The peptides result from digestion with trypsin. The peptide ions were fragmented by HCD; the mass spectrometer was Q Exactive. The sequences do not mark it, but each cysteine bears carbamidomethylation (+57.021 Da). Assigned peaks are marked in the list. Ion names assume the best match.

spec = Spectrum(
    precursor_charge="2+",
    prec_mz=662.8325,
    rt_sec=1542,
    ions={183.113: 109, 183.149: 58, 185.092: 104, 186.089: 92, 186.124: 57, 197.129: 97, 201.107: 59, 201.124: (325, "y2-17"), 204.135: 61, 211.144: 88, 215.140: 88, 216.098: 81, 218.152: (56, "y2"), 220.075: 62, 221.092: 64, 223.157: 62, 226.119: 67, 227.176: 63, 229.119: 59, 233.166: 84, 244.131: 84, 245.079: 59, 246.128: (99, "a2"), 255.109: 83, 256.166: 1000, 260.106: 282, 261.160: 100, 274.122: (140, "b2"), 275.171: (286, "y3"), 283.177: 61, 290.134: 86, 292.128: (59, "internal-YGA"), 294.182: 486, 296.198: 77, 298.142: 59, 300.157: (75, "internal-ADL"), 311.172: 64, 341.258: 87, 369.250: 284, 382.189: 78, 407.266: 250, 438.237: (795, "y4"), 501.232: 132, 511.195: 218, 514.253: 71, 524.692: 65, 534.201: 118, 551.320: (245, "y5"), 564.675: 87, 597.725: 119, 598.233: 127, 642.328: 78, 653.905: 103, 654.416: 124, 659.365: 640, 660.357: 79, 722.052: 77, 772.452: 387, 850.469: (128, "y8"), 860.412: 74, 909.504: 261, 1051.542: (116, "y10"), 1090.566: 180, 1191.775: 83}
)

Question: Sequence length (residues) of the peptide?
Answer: It contains 12 residues.

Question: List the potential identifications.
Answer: ICSNADLIYGAK
Assignment confidence: secure